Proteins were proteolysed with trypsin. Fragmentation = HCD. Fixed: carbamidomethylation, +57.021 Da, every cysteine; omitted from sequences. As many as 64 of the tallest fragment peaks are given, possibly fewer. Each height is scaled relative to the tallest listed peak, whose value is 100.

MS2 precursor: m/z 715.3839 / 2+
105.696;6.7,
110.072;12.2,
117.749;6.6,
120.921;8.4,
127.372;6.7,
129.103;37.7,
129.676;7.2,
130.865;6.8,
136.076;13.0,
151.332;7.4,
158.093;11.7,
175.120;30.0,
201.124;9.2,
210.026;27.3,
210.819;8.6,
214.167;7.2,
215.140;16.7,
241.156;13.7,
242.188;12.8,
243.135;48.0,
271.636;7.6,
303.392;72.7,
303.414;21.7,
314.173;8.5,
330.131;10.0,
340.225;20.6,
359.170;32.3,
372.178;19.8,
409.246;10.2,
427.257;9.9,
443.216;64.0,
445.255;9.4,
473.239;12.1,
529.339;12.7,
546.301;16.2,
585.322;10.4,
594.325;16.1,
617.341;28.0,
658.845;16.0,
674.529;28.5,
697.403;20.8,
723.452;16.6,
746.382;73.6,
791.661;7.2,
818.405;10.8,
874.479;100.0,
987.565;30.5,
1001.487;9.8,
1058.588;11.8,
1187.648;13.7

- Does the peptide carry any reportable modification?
  Negative.

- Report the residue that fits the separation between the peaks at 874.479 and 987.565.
  The residue mass of leucine or isoleucine (L/I) is 113.084, which matches the gap of 113.086.

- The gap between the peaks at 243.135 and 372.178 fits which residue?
  A residue mass of 129.043, that of glutamate (E), matches the observed gap of 129.043.

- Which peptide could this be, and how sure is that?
  1. IEEAIKEATAQAR: fairly confident, 90%

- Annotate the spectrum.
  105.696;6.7 [?],
110.072;12.2 [?],
117.749;6.6 [?],
120.921;8.4 [?],
127.372;6.7 [?],
129.103;37.7 [?],
129.676;7.2 [?],
130.865;6.8 [?],
136.076;13.0 [?],
151.332;7.4 [?],
158.093;11.7 [y1-NH3],
175.120;30.0 [y1],
201.124;9.2 [?],
210.026;27.3 [?],
210.819;8.6 [?],
214.167;7.2 [?],
215.140;16.7 [a2],
241.156;13.7 [?],
242.188;12.8 [int. IK],
243.135;48.0 [b2],
271.636;7.6 [?],
303.392;72.7 [?],
303.414;21.7 [?],
314.173;8.5 [int. EAI],
330.131;10.0 [int. EEA],
340.225;20.6 [?],
359.170;32.3 [?],
372.178;19.8 [b3],
409.246;10.2 [?],
427.257;9.9 [?],
443.216;64.0 [b4],
445.255;9.4 [y4],
473.239;12.1 [?],
529.339;12.7 [?],
546.301;16.2 [y5],
585.322;10.4 [y11-H2O++],
594.325;16.1 [y11++],
617.341;28.0 [y6],
658.845;16.0 [y12++],
674.529;28.5 [?],
697.403;20.8 [?],
723.452;16.6 [?],
746.382;73.6 [y7],
791.661;7.2 [?],
818.405;10.8 [?],
874.479;100.0 [y8],
987.565;30.5 [y9],
1001.487;9.8 [?],
1058.588;11.8 [?],
1187.648;13.7 [y11]

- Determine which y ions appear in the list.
  y1, y4, y5, y6, y7, y8, y9, y11 and y12.

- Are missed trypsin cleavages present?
  1, C-terminal to K6.

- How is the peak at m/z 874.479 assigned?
  It is y8 at m/z 874.479: the last 8 residues (KEATAQAR), charge 1+.

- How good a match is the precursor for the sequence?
  Error in ppm: -2.8 (calculated m/z 715.3859).